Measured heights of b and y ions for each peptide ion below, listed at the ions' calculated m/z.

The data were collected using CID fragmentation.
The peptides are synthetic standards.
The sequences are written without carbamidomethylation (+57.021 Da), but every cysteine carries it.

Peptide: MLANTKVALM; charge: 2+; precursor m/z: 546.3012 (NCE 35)
245.13 290 b2
263.14 170 y2
316.17 140 b3
334.18 30 y3
379.72 40 b7 2+
415.23 140 b8 2+
424.24 20 y8 2+
430.21 70 b4
433.25 80 y4
471.78 170 b9 2+
480.78 110 y9 2+
531.26 110 b5
561.34 120 y5
659.35 70 b6
662.39 150 y6
758.42 140 b7
776.43 270 y7
829.46 440 b8
847.47 999 y8
942.54 719 b9
960.55 90 y9

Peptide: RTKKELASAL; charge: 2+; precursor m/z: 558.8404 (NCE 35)
203.14 20 y2
258.16 20 b2
290.17 50 y3
322.20 20 b5 2+
378.74 30 b6 2+
386.25 50 b3
414.26 170 b7 2+
430.27 30 y8 2+
457.77 330 b8 2+
474.29 60 y5
480.79 160 y9 2+
493.29 999 b9 2+
514.35 100 b4
643.39 40 b5
731.43 40 y7
756.47 70 b6
827.51 130 b7
914.54 20 b8
960.57 20 y9

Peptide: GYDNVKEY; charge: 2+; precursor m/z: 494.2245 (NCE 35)
182.08 649 y1
221.09 340 b2
311.12 140 y2
336.12 300 b3
384.18 20 y6 2+
403.69 230 b7 2+
439.22 999 y3
450.16 180 b4
465.71 70 y7 2+
538.29 340 y4
549.23 569 b5
652.33 410 y5
677.33 330 b6
767.36 719 y6
806.37 949 b7

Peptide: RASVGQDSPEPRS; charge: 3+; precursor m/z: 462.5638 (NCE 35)
180.11 20 y3 2+
244.63 10 y4 2+
293.15 509 y5 2+
300.17 60 b6 2+
315.18 20 b3
336.67 120 y6 2+
357.68 80 b7 2+
359.20 190 y3
394.18 60 y7 2+
401.20 999 b8 2+
414.25 90 b4
449.72 60 b9 2+
471.27 60 b5
486.72 10 y9 2+
488.25 80 y4
514.24 90 b10 2+
536.26 20 y10 2+
562.77 20 b11 2+
585.30 559 y5
599.33 100 b6
640.82 60 b12 2+
672.33 50 y6
714.35 70 b7
787.36 40 y7
801.38 150 b8

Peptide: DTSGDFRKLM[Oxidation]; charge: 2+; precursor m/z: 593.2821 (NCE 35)
217.08 40 b2
279.14 50 y2
355.70 170 y5 2+
361.14 30 b4
407.23 40 y3
413.22 30 y6 2+
441.73 110 y7 2+
476.16 170 b5
485.24 360 y8 2+
510.76 340 b9 2+
535.77 999 y9 2+
563.33 80 y4
623.23 10 b6
710.40 290 y5
779.33 70 b7
825.43 90 y6
882.45 130 y7
907.43 130 b8
969.48 150 y8
1020.51 100 b9

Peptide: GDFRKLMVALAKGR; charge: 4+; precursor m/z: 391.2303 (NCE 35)
173.06 28 b2
232.14 166 y2
272.68 55 y5 2+
302.66 28 b5 2+
308.20 111 y6 2+
320.12 111 b3
357.73 222 y7 2+
359.21 166 b6 2+
360.24 194 y3
362.90 55 y10 3+
414.93 55 y11 3+
423.25 500 y8 2+
424.73 28 b7 2+
431.27 194 y4
463.96 999 y12 3+
474.26 55 b8 2+
479.80 166 y9 2+
502.30 55 y13 3+
509.78 166 b9 2+
544.36 83 y5
566.32 83 b10 2+
604.32 83 b5
615.39 83 y6

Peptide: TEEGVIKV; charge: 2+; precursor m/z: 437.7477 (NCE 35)
229.67 10 y4 2+
231.10 490 b2
246.18 270 y2
322.70 30 y6 2+
359.27 200 y3
360.14 170 b3
379.21 430 b7 2+
387.22 140 y7 2+
417.16 70 b4
458.33 50 y4
515.36 250 y5
516.23 170 b5
629.31 390 b6
644.40 999 y6
757.41 370 b7
773.44 30 y7

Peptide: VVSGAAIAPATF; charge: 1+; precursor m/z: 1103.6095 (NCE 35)
435.22 110 y4
485.27 50 b6
506.26 220 y5
598.36 230 b7
619.34 50 y6
669.39 999 b8
690.38 30 y7
766.45 30 b9
818.44 20 y9
837.48 150 b10
905.47 70 y10
938.53 460 b11

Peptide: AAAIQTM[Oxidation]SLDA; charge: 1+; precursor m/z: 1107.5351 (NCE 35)
455.26 30 b5
552.23 30 y5
556.31 30 b6
653.28 180 y6
703.34 120 b7
781.34 150 y7
790.38 150 b8
894.42 100 y8
903.46 609 b9
965.46 70 y9
1018.49 999 b10
1036.50 50 y10

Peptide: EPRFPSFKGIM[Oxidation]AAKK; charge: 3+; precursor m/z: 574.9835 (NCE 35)
367.72 182 y7 2+
431.22 91 b7 2+
505.30 182 y9 2+
523.77 91 b9 2+
530.27 91 b4
548.81 272 y10 2+
564.32 182 y5
670.87 272 y12 2+
677.40 182 y6
724.87 999 b13 2+
734.42 727 y7
748.92 272 y13 2+
788.92 727 b14 2+
797.45 272 y14 2+
861.43 182 b7
862.52 182 y8

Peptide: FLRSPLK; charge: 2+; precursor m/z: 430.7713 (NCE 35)
147.11 160 y1
260.20 20 y2
261.16 20 b2
301.18 110 b5 2+
357.25 90 y3
417.26 40 b3
444.28 30 y4
504.29 50 b4
600.38 120 y5
601.35 40 b5
713.47 30 y6
714.43 999 b6

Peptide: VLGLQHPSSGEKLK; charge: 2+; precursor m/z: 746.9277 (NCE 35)
260.20 30 y2
270.18 80 b3
383.27 40 b4
388.29 50 y3
491.77 20 y9 2+
511.32 70 b5
553.29 10 b11 2+
555.80 10 y10 2+
574.36 40 y5
612.34 60 y11 2+
617.33 60 b12 2+
640.85 430 y12 2+
648.38 529 b6
661.39 70 y6
673.88 410 b13 2+
697.39 180 y13 2+
832.47 30 b8
845.47 999 y8
919.50 30 b9
976.52 20 b10
982.53 410 y9
1105.56 150 b11
1110.59 80 y10
1233.66 110 b12
1280.70 60 y12
1346.74 20 b13